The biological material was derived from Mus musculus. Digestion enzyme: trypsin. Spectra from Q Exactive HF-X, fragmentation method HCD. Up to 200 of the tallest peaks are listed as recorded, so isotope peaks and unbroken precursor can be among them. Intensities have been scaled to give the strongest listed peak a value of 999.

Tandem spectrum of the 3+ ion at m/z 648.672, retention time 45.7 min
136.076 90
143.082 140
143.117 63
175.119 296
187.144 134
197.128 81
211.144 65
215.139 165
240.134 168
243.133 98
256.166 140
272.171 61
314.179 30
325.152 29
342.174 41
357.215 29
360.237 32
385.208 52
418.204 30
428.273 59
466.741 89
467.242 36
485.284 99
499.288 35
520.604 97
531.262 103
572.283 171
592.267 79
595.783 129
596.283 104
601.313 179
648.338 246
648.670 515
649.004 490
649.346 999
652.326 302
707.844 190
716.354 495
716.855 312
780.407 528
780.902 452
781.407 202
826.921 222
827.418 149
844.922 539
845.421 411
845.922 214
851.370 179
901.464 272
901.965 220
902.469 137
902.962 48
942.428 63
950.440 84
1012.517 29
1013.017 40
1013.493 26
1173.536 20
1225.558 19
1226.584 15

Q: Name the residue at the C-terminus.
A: R, that is, arginine.

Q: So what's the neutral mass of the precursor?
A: The value is 1942.994 Da, the product of (m/z − 1.00728) and 3.

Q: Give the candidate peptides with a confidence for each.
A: {"AALEKQIEEVNEQMRR": 0.99}

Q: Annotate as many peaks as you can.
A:
- 175.119: y1
- 466.741: y7++
- 531.262: y8++
- 595.783: y9++
- 652.326: y10++
- 716.354: y11++
- 780.407: y12++
- 844.922: y13++
- 901.464: y14++
- 601.313: y14+++
- 143.082: b2
- 256.166: b3
- 385.208: b4
- 1173.536: y9-NH3
- 707.844: y11-NH3++
- 357.215: a4
- 648.670: precursor+++
- 215.139: LE-CO internal
- 243.133: LE internal
- 499.288: LEKQ internal
- 467.242: y7++ isotope
- 596.283: y9++ isotope
- 649.004: precursor+++ isotope
- 716.855: y11++ isotope
- 780.902: y12++ isotope
- 781.407: y12++ 2nd isotope
- 845.421: y13++ isotope
- 845.922: y13++ 2nd isotope
- 901.965: y14++ isotope
- 902.469: y14++ 2nd isotope